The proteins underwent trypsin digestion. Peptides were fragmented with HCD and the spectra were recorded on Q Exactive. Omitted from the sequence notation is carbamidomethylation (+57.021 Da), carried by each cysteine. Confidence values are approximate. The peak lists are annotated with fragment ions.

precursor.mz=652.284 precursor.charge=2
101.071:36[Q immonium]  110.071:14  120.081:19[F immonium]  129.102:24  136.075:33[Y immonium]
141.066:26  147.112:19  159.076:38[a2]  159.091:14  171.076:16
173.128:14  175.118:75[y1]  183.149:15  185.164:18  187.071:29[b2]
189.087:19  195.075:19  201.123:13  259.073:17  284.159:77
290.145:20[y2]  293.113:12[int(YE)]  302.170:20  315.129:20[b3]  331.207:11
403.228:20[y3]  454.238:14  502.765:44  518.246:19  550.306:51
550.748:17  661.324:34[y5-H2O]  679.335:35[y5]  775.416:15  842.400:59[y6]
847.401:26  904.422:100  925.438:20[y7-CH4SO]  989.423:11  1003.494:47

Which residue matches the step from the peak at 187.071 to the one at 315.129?
The difference is 128.058, which corresponds to glutamine (Q), residue mass 128.059.

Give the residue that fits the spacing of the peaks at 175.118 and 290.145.
Observed difference: 115.027. Matching residue: aspartate (D). Residue mass: 115.027.

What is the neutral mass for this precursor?
From (m/z − 1.00728) × 2 we get 1302.553 Da.

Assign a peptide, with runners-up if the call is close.
GEQM(ox)YEFLDR (confidence 99%)